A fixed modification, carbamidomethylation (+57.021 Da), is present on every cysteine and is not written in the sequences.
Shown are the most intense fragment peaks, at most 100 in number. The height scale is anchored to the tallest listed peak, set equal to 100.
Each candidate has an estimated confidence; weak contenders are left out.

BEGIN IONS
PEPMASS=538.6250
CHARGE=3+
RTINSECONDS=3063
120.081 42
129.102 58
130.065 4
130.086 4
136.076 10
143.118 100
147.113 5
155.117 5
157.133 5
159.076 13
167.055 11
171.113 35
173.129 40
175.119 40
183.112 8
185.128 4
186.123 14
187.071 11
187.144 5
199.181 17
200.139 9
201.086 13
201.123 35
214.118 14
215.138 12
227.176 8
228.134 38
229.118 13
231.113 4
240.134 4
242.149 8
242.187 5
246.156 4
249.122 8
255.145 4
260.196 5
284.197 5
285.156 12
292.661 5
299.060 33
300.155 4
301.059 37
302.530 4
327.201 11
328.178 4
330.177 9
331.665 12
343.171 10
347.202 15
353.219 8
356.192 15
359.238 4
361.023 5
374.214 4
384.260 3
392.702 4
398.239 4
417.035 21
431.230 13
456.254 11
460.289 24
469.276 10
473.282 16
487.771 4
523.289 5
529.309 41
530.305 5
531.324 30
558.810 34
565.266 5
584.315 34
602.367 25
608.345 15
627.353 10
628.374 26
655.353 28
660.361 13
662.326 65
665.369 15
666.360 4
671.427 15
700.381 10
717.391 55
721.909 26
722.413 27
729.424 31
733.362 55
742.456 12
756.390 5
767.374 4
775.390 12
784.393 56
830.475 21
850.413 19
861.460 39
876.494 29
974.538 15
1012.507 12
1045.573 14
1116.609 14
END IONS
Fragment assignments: b7 (784.393); y7 (717.391); y1 (175.119); b5 (584.315); y5 (531.324); b6 (655.353); y6 (602.367); y4 (460.289); y8 (830.475); y3 (347.202); b9 (1012.507); b4 (456.254); b3 (343.171); y12-H2O 2+ (627.353); y3-NH3 (330.177); b5 2+ (292.661); b6 2+ (328.178); y2 (246.156); b7 2+ (392.702); b7-NH3 (767.374); internal ADL (300.155)
Proposed sequence: RADLQAEIDAAITAR
Match probability: 99%
Modifications: none
Calculated mass: 1612.8533 Da
Precursor mass error: -0.1 ppm
Matched intensity: 23%
Backbone bonds with an ion: 12 of 14
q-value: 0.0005
Order not fixed by the main ion series: R1-D3

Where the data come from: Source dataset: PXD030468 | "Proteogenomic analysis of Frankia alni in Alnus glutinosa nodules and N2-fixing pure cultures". Sample: Frankia alni. Conditions of this sample: strain: ACN14a. Digest: trypsin. MS/MS acquired on Q Exactive HF.